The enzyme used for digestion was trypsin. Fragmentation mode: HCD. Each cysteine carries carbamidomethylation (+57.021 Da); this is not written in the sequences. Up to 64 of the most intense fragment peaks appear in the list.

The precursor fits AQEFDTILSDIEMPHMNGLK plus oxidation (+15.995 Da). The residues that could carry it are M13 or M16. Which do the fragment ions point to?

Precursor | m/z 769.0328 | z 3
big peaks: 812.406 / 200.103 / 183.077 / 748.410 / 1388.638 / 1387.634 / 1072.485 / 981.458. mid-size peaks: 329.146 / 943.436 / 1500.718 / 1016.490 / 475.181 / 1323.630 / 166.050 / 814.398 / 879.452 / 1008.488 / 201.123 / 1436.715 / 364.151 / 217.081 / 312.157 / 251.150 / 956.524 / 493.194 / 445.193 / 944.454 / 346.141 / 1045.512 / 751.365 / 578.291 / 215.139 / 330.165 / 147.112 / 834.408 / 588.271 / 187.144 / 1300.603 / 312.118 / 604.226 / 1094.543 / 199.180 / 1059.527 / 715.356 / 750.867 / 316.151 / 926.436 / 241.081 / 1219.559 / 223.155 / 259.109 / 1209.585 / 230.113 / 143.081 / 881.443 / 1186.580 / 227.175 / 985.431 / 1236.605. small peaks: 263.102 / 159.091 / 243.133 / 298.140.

The answer is M16, corresponding to AQEFDTILSDIEMPHM(ox)NGLK. Looking at y(5) at 578.291, y(6) at 715.356 and y(7) at 812.406, the match is with M16, not with M13.

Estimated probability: 99%
Interpreted peaks: {"147.112": "y(1)", "183.077": "b(2)-NH3", "200.103": "b(2)", "298.140": "int LSD-H2O", "312.118": "b(3)-NH3", "312.157": "int DTI-H2O", "316.151": "int LSD", "329.146": "b(3)", "330.165": "int DTI", "346.141": "int FDT-H2O", "364.151": "int FDT", "445.193": "int SDIE", "493.194": "int EFDT", "578.291": "y(5)", "715.356": "y(6)", "748.410": "y(7)-CH4SO", "750.867": "y(13)^2", "751.365": "y(13)^2 isotope", "812.406": "y(7)", "879.452": "y(8)-CH4SO", "1008.488": "y(9)-CH4SO", "1072.485": "y(9)", "1236.605": "y(11)-CH4SO", "1300.603": "y(11)", "1323.630": "y(12)-CH4SO", "1387.634": "y(12)", "1388.638": "y(12) isotope", "1436.715": "y(13)-CH4SO", "1500.718": "y(13)"}